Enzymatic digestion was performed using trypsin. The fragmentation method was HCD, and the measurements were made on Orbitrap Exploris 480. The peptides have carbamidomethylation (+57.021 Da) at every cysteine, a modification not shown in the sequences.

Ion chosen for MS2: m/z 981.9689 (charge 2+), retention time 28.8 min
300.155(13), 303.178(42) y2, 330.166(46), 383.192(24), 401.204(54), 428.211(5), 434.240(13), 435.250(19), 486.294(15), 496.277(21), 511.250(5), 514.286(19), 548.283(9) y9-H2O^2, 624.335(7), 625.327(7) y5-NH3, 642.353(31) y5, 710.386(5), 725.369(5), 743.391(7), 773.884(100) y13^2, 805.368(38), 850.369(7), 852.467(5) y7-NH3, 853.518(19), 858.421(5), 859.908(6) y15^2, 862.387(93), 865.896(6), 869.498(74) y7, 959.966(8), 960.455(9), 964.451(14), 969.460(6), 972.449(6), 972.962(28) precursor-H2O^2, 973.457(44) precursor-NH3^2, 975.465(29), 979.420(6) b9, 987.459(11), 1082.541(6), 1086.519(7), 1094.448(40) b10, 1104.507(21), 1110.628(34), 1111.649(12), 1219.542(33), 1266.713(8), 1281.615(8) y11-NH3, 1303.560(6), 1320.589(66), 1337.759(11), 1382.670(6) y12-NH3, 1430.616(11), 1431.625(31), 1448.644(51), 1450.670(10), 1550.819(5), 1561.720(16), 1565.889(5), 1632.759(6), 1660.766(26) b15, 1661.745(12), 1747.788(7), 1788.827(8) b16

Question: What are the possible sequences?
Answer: MLGDFTGQEDARPLEQR - 0.99

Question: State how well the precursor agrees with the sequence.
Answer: Calculation gives m/z 981.9705, hence an error of -1.7 ppm.